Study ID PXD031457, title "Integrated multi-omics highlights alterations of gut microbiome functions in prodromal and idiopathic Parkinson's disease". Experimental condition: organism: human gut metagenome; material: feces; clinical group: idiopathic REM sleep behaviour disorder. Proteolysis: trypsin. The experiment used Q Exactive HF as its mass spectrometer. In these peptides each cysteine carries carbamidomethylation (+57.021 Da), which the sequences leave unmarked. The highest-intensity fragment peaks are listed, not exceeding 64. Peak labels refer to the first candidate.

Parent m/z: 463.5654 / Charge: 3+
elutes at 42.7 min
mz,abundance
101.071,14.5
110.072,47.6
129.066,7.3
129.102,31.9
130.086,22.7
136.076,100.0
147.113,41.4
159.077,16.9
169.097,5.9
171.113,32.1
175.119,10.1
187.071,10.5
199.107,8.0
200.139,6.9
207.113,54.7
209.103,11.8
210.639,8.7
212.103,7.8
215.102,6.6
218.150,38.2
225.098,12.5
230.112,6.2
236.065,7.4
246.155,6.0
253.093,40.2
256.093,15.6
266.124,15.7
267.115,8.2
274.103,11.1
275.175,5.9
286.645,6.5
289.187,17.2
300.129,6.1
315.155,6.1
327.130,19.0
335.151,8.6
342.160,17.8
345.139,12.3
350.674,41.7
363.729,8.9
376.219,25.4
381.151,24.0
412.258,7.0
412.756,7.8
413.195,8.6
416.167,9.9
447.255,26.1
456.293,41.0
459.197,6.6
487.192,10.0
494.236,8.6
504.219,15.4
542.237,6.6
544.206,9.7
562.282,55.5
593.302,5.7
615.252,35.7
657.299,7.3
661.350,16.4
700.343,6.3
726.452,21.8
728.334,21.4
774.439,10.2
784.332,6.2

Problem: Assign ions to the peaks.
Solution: {"101.071": "imm Q", "110.072": "imm H", "129.102": "y1-H2O", "130.086": "y1-NH3", "136.076": "imm Y", "147.113": "y1", "159.077": "int(AS)", "187.071": "int(DA)", "200.139": "y2-H2O", "207.113": "a2", "212.103": "int(ASA-H2O)", "215.102": "int(VD)", "218.150": "y2", "225.098": "int(DH-CO)", "230.112": "int(ASA)", "253.093": "int(DH)", "256.093": "int(DAS-H2O)", "266.124": "int(HQ)", "274.103": "int(DAS)", "289.187": "y3", "345.139": "int(DASA)", "376.219": "y4", "381.151": "int(DHQ)", "447.255": "y5", "459.197": "a4", "487.192": "b4", "494.236": "int(DHQL)", "542.237": "b10-NH3^2", "562.282": "y6", "615.252": "b5", "661.350": "y7", "700.343": "a6", "728.334": "b6", "774.439": "y8"}

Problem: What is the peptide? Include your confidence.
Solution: AYDHQLVDASAAK
Confidence: very strong, 99%
Other possibilities: none

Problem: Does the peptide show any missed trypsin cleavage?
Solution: None were missed.

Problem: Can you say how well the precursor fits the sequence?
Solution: Taking 463.5650 as the calculated m/z, the error equals +0.8 ppm.

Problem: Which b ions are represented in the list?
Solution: b4, b5 and b6.